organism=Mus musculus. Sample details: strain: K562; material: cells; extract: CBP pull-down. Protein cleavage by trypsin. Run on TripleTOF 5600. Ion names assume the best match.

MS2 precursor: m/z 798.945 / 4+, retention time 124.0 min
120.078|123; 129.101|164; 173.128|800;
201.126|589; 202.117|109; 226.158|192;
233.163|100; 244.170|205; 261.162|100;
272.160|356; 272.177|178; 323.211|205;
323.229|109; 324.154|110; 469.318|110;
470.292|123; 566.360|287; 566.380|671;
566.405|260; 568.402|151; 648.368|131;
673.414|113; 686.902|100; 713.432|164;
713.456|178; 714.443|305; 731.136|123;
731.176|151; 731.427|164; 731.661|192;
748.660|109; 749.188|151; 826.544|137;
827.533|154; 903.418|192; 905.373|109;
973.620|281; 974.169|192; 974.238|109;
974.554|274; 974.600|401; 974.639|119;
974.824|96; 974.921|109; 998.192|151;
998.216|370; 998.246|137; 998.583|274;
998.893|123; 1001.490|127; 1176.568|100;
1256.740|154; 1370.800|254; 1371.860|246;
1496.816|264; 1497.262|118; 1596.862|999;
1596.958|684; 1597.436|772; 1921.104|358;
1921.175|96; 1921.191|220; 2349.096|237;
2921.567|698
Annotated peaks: 244.170: y_2 | 469.318: y_4 | 566.360: y_5 | 713.432: y_6 | 1256.740: y_11 | 1370.800: y_13 | 1596.958: y_15 | 2921.567: y_28 | 1496.816: y_29^2 | 998.192: y_29^3 | 201.126: b_2 | 272.160: b_3 | 1176.568: b_12 | 129.101: y_1-H2O | 226.158: y_2-H2O | 648.368: y_12-H2O^2 | 173.128: a_2 | 1596.862: precursor^2 | 323.211: PPK internal
Proposed peptides:
  TVAPSTCSKPTCPPPELLGGPSVFIFPPKPK (0.90)
Mods: none | Formula: C148H234N34O40S2 | Monoisotopic mass: 3191.6763 Da | Explained intensity: 42% | Backbone bonds with an ion: 10 of 30